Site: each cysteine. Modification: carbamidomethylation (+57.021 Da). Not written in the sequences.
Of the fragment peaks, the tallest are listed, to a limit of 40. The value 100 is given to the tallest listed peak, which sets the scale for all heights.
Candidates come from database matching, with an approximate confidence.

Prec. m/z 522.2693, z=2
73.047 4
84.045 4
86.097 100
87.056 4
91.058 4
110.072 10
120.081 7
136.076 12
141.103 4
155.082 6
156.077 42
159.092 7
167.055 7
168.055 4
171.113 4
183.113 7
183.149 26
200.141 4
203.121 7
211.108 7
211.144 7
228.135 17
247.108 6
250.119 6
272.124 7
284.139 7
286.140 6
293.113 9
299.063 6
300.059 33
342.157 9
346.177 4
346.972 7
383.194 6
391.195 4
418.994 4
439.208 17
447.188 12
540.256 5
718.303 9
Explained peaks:
| m/z | ion |
|---|---|
| 86.097 | imm(L/I) |
| 87.056 | imm(N) |
| 110.072 | imm(H) |
| 136.076 | imm(Y) |
| 156.077 | y_1+ |
| 159.092 | imm(W) |
| 200.141 | a_2+ |
| 211.108 | b_2-NH3+ |
| 228.135 | b_2+ |
| 284.139 | internal-PW |
| 342.157 | y_2+ |
| 391.195 | b_3+ |
| 439.208 | y_3+ |
| 540.256 | y_4+ |
Matches:
1. INYLTPWH: 99%
Elemental formula: C51H70N12O12
Monoisotopic mass: 1042.5236 Da
Intensity explained: 55%
Backbone bonds with an ion: 6 of 7
Source protein: Sperm microtubule inner protein 8 (Spmip8, Q6IMH0)
Position in protein: 209-216
Order taken from the database: I1-N2

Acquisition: The sample was sourced from Mus musculus. Conditions of this sample: material: testis; genotype: wild type; extract: PDCD5 immunoprecipitate. The proteins had been digested by trypsin. The instrument in this experiment was Q Exactive Plus. Charge deconvolution was applied to those fragments whose charge was readable.